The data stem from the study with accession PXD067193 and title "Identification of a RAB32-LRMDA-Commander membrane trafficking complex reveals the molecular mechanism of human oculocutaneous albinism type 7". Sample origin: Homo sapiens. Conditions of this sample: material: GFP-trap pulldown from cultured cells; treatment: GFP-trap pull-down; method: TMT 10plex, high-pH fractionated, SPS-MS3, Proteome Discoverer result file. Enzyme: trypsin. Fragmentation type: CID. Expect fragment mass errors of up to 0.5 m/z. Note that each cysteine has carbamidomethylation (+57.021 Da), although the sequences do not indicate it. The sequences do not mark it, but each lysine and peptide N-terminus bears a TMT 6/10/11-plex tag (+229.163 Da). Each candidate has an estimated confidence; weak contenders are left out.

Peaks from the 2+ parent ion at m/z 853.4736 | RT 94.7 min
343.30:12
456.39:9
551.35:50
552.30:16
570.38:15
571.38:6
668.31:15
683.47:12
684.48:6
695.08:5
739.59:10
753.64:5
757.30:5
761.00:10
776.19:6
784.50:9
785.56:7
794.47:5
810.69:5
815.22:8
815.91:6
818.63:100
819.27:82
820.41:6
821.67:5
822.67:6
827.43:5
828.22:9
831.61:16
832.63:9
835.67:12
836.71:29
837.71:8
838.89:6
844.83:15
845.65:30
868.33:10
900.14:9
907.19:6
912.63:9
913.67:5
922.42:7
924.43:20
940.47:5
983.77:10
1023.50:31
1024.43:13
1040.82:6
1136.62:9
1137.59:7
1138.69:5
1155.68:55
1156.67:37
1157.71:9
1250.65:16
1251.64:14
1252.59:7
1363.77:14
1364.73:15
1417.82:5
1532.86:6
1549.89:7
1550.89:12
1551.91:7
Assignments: 551.35 y4+, 794.47 y6+, 922.42 y7+, 1023.50 y8+, 1136.62 y9+, 1250.65 y10+, 1363.77 y11+, 343.30 b1+, 456.39 b2+, 570.38 b3+, 683.47 b4+, 784.50 b5+, 912.63 b6+, 1040.82 b7+, 1155.68 b8+, 1417.82 b10+, 844.83 precursor-H2O++, 571.38 b3+ M+1, 684.48 b4+ M+1, 913.67 b6+ M+1, 1024.43 y8+ M+1, 1156.67 b8+ M+1, 1251.64 y10+ M+1, 1364.73 y11+ M+1
Match: LLNLTQQDYVNR
Probability correct: 99%
Modified residues: only the fixed ones | Calculated mass: 1704.9362 Da | Mass error: -2.1 ppm | Matched intensity: 41% | Bonds covered: 9 of 11 | Protein: VPS35 endosomal protein-sorting factor-like (VPS35L, Q7Z3J2) | Measured neutral mass: 1704.933 Da